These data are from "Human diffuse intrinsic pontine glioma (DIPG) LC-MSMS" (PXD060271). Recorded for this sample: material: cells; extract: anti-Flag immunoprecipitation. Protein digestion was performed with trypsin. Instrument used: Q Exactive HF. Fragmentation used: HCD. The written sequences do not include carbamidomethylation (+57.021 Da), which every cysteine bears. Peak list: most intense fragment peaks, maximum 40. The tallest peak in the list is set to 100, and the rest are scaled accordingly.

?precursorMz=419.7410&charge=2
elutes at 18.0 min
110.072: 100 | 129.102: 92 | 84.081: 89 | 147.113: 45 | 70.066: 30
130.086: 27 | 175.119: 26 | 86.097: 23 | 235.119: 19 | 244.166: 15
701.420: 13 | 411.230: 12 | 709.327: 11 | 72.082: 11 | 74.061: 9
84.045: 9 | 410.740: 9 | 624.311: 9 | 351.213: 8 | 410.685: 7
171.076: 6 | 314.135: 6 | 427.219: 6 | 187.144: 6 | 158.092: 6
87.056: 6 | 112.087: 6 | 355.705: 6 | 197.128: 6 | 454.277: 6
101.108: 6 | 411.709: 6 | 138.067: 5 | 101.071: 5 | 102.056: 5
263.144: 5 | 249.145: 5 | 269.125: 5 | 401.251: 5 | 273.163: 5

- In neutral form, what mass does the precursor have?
  Neutral mass = 2 × (m/z − 1.00728) = 837.467 Da.

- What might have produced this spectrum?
  HPSELKK
Chance of being right: 90%

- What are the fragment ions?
  imm. P 70.07
imm. E-H2O 84.05
imm. K-NH3 84.08
imm. L/I 86.10
imm. K 101.11
imm. E 102.06
imm. H 110.07
y1-H2O 129.10
y1-NH3 130.09
y1 147.11
b2 235.12
int. PSE 314.14
y6(2+) 351.21
precursor-H2O(2+) 410.74
precursor-NH3(2+) 411.23
int. PSEL 427.22
y6 701.42

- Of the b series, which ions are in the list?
  b2.

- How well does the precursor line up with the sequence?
  A theoretical m/z of 419.7427 puts the error at -4.1 ppm.

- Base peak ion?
  The signal at m/z 110.072 corresponds to imm. H, namely the immonium ion of histidine.